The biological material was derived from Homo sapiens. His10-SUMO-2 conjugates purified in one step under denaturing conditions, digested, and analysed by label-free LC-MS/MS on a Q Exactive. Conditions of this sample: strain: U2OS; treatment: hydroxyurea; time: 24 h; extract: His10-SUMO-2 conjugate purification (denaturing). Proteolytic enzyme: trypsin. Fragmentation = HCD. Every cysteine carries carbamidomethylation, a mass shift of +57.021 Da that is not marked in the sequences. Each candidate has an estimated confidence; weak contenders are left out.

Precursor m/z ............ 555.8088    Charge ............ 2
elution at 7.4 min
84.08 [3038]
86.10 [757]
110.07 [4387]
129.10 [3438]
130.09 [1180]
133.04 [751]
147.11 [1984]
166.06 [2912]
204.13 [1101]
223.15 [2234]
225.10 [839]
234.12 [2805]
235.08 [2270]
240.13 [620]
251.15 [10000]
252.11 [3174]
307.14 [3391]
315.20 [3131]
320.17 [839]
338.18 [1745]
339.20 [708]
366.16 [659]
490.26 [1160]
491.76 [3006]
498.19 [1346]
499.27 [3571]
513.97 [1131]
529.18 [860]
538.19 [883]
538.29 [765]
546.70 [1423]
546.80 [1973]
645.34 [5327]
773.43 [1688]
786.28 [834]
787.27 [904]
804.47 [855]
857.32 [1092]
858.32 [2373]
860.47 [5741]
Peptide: LHSKPAAVCK (prob. 0.99)
Precursor mass error: +1.3 ppm | Cleavages seen: 6 of 9 | Protein match: Protein naked cuticle homolog 1 (NKD1, Q969G9) | Residues whose order the peaks leave open: P5-V8
Fragment matches: 147.11: y_1 +K; 307.14: y_2 +C; 645.34: y_6; 773.43: y_7 +K; 860.47: y_8 +S; 499.27: y_9 2+ +H; 251.15: b_2 +LH; 338.18: b_3 +S; 804.47: b_8; 129.10: y_1-H2O; 130.09: y_1-NH3; 490.26: y_9-H2O 2+; 320.17: b_3-H2O; 223.15: a_2; 546.80: parent-H2O 2+; 225.10: int(HS); 240.13: int(PAA); 339.20: int(PAAV); 84.08: Imm-K-NH3; 86.10: Imm-L/I; 110.07: Imm-H; 133.04: Imm-C(cam)